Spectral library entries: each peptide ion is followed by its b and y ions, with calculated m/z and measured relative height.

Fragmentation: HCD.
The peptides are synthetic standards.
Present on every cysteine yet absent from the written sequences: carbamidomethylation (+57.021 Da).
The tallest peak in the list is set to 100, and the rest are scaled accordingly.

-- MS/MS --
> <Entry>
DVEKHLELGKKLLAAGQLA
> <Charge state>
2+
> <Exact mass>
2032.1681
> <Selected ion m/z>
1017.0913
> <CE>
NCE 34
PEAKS
> 203.139 17 y(2)
> 215.103 75 b(2)
> 344.145 30 b(3)
> 472.240 18 b(4)
> 530.293 18 y(6)
> 609.299 30 b(5)
> 639.364 22 b(11)++
> 643.377 12 y(7)
> 695.906 31 b(12)++
> 722.383 87 b(6)
> 752.448 29 b(13)++
> 787.967 45 b(14)++
> 823.485 90 b(15)++
> 845.522 17 y(16)++
> 851.426 100 b(7)
> 851.996 23 b(16)++
> 884.556 20 y(9)
> 916.025 100 b(17)++
> 964.510 81 b(8)
> 972.568 59 b(18)++
> 1021.531 23 b(9)
> 1069.673 23 y(11)
> 1149.626 18 b(10)
> 1182.757 20 y(12)
> 1277.721 20 b(11)
> 1424.884 18 y(14)
> 1503.889 16 b(13)

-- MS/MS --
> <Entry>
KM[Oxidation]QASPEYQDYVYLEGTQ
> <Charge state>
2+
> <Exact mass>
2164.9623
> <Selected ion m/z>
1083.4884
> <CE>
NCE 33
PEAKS
> 147.076 92 y(1)
> 248.124 43 y(2)
> 276.138 12 b(2)
> 305.146 20 y(3)
> 404.196 12 b(3)
> 434.188 39 y(4)
> 475.233 38 b(4)
> 540.245 11 b(9)++
> 547.272 26 y(5)
> 562.265 100 b(5)
> 597.758 65 b(10)++
> 679.290 52 b(11)++
> 710.336 17 y(6)
> 728.824 36 b(12)++
> 788.361 42 b(7)
> 810.356 20 b(13)++
> 866.898 5 b(14)++
> 951.424 30 b(8)
> 1079.483 19 b(9)
> 1194.510 34 b(10)
> 1357.573 17 b(11)
> 1456.641 22 b(12)

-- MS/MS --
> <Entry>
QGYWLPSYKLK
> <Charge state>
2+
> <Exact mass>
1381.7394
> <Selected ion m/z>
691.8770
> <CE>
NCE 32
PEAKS
> 147.113 6 y(1)
> 186.087 11 b(2)
> 260.197 7 y(2)
> 349.151 27 b(3)
> 368.224 2 y(6)++
> 388.292 6 y(3)
> 424.766 1 y(7)++
> 517.805 1 y(8)++
> 535.230 5 b(4)
> 551.355 4 y(4)
> 599.337 1 y(9)++
> 618.824 1 b(10)++
> 627.848 1 y(10)++
> 638.387 5 y(5)
> 648.314 4 b(5)
> 735.440 100 y(6)
> 848.524 24 y(7)
> 995.462 1 b(8)
> 1034.603 17 y(8)
> 1197.667 6 y(9)
> 1236.641 1 b(10)
> 1254.688 4 y(10)

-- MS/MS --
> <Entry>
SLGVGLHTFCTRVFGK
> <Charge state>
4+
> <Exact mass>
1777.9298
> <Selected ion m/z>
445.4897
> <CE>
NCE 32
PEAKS
> 147.113 37 y(1)
> 201.123 54 b(2)
> 204.134 16 y(2)
> 258.145 11 b(3)
> 351.203 9 y(3)
> 418.213 47 y(10)+++
> 434.229 8 y(7)++
> 450.271 6 y(4)
> 455.908 6 y(11)+++
> 474.915 51 y(12)+++
> 507.763 22 y(8)++
> 507.938 21 y(13)+++
> 526.945 100 y(14)+++
> 536.766 7 b(10)++
> 558.287 51 y(9)++
> 626.816 98 y(10)++
> 665.340 4 b(12)++
> 683.358 6 y(11)++
> 707.420 11 y(6)
> 711.869 91 y(12)++
> 761.403 5 y(13)++
> 789.914 7 y(14)++
> 867.451 20 y(7)
> 1014.519 26 y(8)
> 1115.567 28 y(9)

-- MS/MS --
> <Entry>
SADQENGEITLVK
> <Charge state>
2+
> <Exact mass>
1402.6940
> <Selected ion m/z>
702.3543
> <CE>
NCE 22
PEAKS
> 147.113 60 y(1)
> 159.076 25 b(2)
> 246.181 41 y(2)
> 274.103 28 b(3)
> 359.265 25 y(3)
> 402.162 34 b(4)
> 460.313 56 y(4)
> 501.777 1 y(9)++
> 531.205 42 b(5)
> 565.806 34 y(10)++
> 573.397 27 y(5)
> 623.320 100 y(11)++
> 645.247 15 b(6)
> 658.838 9 y(12)++
> 759.461 55 y(7)
> 831.312 8 b(8)
> 873.504 92 y(8)
> 944.396 16 b(9)
> 1002.547 79 y(9)
> 1045.443 6 b(10)
> 1130.605 15 y(10)
> 1158.527 11 b(11)
> 1245.632 16 y(11)
> 1257.596 21 b(12)

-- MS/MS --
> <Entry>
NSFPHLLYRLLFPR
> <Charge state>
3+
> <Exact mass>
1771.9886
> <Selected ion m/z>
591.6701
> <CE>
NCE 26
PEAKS
> 175.119 1 y(1)
> 202.082 8 b(2)
> 349.151 10 b(3)
> 446.203 1 b(4)
> 482.790 1 y(7)++
> 539.332 3 y(8)++
> 595.874 4 y(9)++
> 664.404 6 y(10)++
> 696.346 1 b(6)
> 712.930 100 y(11)++
> 786.464 21 y(12)++
> 829.980 5 y(13)++

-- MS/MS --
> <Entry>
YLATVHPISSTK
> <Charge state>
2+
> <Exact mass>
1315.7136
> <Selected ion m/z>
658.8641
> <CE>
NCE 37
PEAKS
> 147.113 23 y(1)
> 248.160 8 y(2)
> 277.155 42 b(2)
> 335.193 10 y(3)
> 348.192 10 b(3)
> 385.214 7 y(7)++
> 422.225 18 y(4)
> 449.239 3 b(4)
> 520.790 3 y(10)++
> 535.309 4 y(5)
> 632.361 100 y(6)
> 769.420 25 y(7)
> 868.489 9 y(8)
> 969.536 14 y(9)
> 1040.573 29 y(10)

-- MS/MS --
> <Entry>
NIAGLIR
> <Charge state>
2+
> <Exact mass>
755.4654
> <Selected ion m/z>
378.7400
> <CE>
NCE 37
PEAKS
> 175.119 52 y(1)
> 228.134 10 b(2)
> 288.203 19 y(2)
> 299.171 2 b(3)
> 401.287 7 y(3)
> 458.309 39 y(4)
> 529.346 100 y(5)
> 642.430 3 y(6)

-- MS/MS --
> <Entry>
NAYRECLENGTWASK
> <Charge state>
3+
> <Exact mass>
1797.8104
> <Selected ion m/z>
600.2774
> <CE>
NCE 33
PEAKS
> 147.113 34 y(1)
> 186.087 48 b(2)
> 234.145 60 y(2)
> 305.182 57 y(3)
> 317.651 3 b(5)++
> 349.151 5 b(3)
> 397.666 11 b(6)++
> 454.208 4 b(7)++
> 491.261 45 y(4)
> 505.252 9 b(4)
> 518.729 3 b(8)++
> 583.269 6 y(10)++
> 592.309 18 y(5)
> 634.294 11 b(5)
> 649.330 61 y(6)
> 725.841 19 y(12)++
> 763.373 92 y(7)
> 794.325 56 b(6)
> 807.372 100 y(13)++
> 842.891 29 y(14)++
> 892.416 42 y(8)
> 907.409 25 b(7)
> 1005.500 7 y(9)
> 1036.452 19 b(8)

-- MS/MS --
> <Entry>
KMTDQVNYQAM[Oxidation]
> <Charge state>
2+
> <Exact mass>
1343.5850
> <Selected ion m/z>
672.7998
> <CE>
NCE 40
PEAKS
> 166.053 100 y(1)
> 237.090 39 y(2)
> 260.143 8 b(2)
> 409.197 7 b(7)++
> 476.217 7 b(4)
> 604.276 8 b(5)
> 703.344 14 b(6)
> 817.387 13 b(7)

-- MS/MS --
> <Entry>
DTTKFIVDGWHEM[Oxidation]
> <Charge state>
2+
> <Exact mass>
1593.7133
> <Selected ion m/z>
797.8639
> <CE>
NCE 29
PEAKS
> 166.053 15 y(1)
> 217.082 12 b(2)
> 295.096 18 y(2)
> 318.130 4 b(3)
> 432.155 79 y(3)
> 446.225 26 b(4)
> 593.293 76 b(5)
> 618.234 11 y(4)
> 639.303 37 y(10)++
> 650.820 35 b(11)++
> 675.255 72 y(5)
> 689.827 27 y(11)++
> 706.377 49 b(6)
> 715.341 47 b(12)++
> 740.350 24 y(12)++
> 790.282 68 y(6)
> 805.445 21 b(7)
> 889.351 96 y(7)
> 920.472 27 b(8)
> 1002.435 87 y(8)
> 1149.503 100 y(9)
> 1163.573 13 b(10)
> 1277.598 6 y(10)
> 1300.632 8 b(11)